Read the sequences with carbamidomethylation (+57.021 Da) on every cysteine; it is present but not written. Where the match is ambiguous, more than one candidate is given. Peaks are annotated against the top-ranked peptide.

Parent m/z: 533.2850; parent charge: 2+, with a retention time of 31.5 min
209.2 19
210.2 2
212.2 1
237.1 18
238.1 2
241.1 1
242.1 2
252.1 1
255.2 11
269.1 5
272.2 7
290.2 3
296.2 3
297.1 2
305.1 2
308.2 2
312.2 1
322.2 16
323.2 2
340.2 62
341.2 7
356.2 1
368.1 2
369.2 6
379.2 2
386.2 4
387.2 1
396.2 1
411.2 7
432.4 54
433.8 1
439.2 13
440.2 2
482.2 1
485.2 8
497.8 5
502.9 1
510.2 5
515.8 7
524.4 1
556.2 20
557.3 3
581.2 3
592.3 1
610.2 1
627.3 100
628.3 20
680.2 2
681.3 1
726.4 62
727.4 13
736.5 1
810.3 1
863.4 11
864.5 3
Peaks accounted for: 272.2 y2 +PR, 386.2 y3 +N, 485.2 y4 +V, 556.2 y5 +A, 627.3 y6 +A, 726.4 y7 +V, 863.4 y8 +H, 432.4 y8^2, 497.8 y9^2 +M, 340.2 b3 +AMH, 439.2 b4 +V, 510.2 b5 +A, 581.2 b6 +A, 255.2 y2-NH3, 368.1 y3-H2O, 369.2 y3-NH3, 322.2 b3-H2O, 411.2 a4, 387.2 y3 iso1, 440.2 b4 iso1, 557.3 y5 iso1, 628.3 y6 iso1, 727.4 y7 iso1, 864.5 y8 iso1
Proposed peptide: AMHVAAVNPR, 99%
Theoretical neutral mass: 1064.5549 Da | Error: +0.5 ppm | Matched intensity: 82% | Bonds covered: 8 of 9 | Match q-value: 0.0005 | Protein: Elongation factor Ts (tsf, P80700) | Termini: one end was not made by the enzyme | Residues the ladder does not order: P9-R10

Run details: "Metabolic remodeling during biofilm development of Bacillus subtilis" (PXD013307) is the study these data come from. Taxon: Bacillus subtilis subsp. subtilis NCIB 3610 = ATCC 6051 = DSM 10. The enzyme used for digestion was trypsin. For these spectra the fragmentation method was HCD. Fragments were measured at unit resolution, so match them within 0.5 m/z.